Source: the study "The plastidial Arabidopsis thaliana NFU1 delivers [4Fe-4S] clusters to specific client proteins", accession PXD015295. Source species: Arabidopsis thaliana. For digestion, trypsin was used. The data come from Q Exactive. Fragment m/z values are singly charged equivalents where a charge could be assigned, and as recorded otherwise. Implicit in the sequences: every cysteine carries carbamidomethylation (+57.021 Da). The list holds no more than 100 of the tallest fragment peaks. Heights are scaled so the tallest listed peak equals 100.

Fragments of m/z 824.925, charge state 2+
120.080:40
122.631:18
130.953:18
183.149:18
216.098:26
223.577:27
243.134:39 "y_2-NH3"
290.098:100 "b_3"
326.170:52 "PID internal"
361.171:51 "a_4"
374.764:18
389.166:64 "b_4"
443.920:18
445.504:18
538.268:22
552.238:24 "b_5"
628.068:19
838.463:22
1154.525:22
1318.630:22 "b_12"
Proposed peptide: SSDVYPIDISQLAQL, strong
Modifications: none
Formula: C73H117N17O26
Theoretical neutral mass: 1647.8356 Da
Cleavages seen: 4 of 14
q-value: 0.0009
Measured neutral mass: 1647.835 Da